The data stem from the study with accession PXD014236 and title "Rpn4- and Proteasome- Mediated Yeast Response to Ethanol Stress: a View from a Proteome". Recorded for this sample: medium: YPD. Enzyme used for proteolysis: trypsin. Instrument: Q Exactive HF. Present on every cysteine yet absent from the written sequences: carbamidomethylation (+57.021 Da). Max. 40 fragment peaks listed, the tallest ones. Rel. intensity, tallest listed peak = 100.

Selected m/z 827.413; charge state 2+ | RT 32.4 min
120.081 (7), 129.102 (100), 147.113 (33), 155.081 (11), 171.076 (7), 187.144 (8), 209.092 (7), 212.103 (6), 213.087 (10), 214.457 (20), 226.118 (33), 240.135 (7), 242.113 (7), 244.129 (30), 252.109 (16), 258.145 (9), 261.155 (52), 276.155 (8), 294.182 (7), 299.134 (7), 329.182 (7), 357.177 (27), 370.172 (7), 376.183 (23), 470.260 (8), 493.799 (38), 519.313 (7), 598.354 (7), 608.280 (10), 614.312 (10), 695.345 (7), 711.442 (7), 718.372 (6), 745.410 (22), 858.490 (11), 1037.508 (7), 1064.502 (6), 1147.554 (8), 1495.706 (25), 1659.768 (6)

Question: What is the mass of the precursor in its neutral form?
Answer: 1652.811 Da, where the mass equals 2 times (m/z − 1.00728).

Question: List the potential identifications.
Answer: PGSGATHNTLGATLDNK
Conf.: very high
Other contenders: none

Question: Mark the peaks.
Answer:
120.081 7 n/a
129.102 100 y1-H2O
147.113 33 y1
155.081 11 b2
171.076 7 n/a
187.144 8 n/a
209.092 7 n/a
212.103 6 n/a
213.087 10 n/a
214.457 20 n/a
226.118 33 n/a
240.135 7 n/a
242.113 7 b3
244.129 30 y2-NH3
252.109 16 n/a
258.145 9 n/a
261.155 52 y2
276.155 8 n/a
294.182 7 n/a
299.134 7 b4
329.182 7 internal NTL
357.177 27 n/a
370.172 7 b5
376.183 23 y3
470.260 8 n/a
493.799 38 n/a
519.313 7 n/a
598.354 7 n/a
608.280 10 b7
614.312 10 n/a
695.345 7 n/a
711.442 7 n/a
718.372 6 y7
745.410 22 n/a
858.490 11 n/a
1037.508 7 n/a
1064.502 6 b12
1147.554 8 b13-H2O
1495.706 25 n/a
1659.768 6 n/a

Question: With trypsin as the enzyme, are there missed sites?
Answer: Zero missed sites.